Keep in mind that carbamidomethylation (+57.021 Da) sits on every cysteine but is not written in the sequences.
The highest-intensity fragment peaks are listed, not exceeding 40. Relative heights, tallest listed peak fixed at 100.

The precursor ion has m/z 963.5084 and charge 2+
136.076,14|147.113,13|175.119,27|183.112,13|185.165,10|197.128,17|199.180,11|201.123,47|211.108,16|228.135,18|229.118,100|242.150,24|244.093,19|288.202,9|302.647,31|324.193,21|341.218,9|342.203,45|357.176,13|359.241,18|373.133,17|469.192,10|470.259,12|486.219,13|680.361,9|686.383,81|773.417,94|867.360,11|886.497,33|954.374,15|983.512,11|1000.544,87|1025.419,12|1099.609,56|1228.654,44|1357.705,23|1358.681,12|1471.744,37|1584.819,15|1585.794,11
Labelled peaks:
175.119 y1
288.202 y2
359.241 y3
686.383 y6
773.417 y7
886.497 y8
1000.544 y9
1099.609 y10
1228.654 y11
1357.705 y12
1471.744 y13
1584.819 y14
229.118 b2
342.203 b3
983.512 y9-NH3
211.108 b2-H2O
324.193 b3-H2O
680.361 b6-H2O
201.123 a2
228.135 int LN
244.093 int NE
341.218 int ILN
357.176 int LNE
373.133 int NEE
470.259 int ILNE
486.219 int LNEE
Peptide call: EVILNEEVNLSPTEALR, very likely, 90%
Elemental formula: C83H140N22O30
Calculated monoisotopic mass: 1925.0106 Da
Matched intensity: 81%
From protein: Oxalate:formate antiporter (A0A068YAB0)
Residues: 244-260
Organism: Echinococcus multilocularis
Observed mass: 1925.002 Da

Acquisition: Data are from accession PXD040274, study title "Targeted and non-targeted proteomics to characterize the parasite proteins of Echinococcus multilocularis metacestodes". The analysed material came from Echinococcus multilocularis. Sample conditions: material: metacestode vesicle tissue; method: nanoLC C18, Q Exactive, data-dependent label-free. For digestion, trypsin was used. Fragmentation type: HCD.